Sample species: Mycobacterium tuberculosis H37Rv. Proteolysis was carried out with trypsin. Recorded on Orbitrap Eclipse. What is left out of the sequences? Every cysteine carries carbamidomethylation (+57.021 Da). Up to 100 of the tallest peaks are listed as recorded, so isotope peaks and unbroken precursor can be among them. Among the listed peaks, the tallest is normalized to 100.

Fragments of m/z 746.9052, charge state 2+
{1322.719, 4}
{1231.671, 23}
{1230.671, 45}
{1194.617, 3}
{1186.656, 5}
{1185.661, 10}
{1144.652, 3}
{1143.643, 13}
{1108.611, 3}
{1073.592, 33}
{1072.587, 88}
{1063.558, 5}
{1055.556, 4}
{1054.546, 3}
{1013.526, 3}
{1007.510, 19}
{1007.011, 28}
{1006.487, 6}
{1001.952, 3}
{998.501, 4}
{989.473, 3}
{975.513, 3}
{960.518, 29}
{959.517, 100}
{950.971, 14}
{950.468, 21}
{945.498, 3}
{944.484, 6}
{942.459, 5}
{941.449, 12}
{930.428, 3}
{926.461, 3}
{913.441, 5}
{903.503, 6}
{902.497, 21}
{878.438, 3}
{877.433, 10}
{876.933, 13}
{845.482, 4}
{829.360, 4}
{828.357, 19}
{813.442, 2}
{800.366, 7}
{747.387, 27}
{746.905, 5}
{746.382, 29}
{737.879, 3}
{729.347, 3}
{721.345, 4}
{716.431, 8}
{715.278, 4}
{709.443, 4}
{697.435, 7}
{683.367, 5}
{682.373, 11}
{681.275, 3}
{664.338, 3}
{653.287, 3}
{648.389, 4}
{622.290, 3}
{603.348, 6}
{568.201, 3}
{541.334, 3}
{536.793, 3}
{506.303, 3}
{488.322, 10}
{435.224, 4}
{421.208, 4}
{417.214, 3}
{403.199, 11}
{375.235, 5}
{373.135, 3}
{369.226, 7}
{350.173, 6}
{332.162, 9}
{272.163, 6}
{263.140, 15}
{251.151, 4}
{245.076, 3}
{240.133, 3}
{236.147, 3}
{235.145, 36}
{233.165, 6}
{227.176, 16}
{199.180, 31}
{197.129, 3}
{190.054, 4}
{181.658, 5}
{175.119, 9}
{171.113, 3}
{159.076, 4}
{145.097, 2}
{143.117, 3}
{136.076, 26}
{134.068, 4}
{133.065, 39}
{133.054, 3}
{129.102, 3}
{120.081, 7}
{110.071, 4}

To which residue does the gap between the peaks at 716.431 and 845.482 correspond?
Taking the difference yields 129.051, in agreement with glutamate (E), residue mass 129.043.

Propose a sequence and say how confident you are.
* YVSALGGELDITVR: high, 99%

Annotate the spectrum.
136.076: imm(Y) | 143.117: int. LG-CO | 159.076: int. SA | 171.113: int. LG | 175.119: y(1) | 235.145: a(2) | 236.147: a(2) isotope | 263.140: b(2) | 272.163: int. SAL | 332.162: b(3)-H2O | 350.173: b(3) | 375.235: y(3) | 403.199: b(4)-H2O | 421.208: b(4) | 488.322: y(4) | 603.348: y(5) | 716.431: y(6) | 746.905: parent++ | 845.482: y(7) | 902.497: y(8) | 903.503: y(8) isotope | 959.517: y(9) | 960.518: y(9) isotope | 1072.587: y(10) | 1073.592: y(10) isotope | 1143.643: y(11) | 1144.652: y(11) isotope | 1230.671: y(12) | 1231.671: y(12) isotope
Further peaks fit a co-eluting peptide: IILFGDEEHLPYDRPPLSK/3 at m/z 747.07, with 227.176: b(2) | 541.334: y(5) | 697.435: y(6) | 1185.661: y(10) | 1322.719: y(11)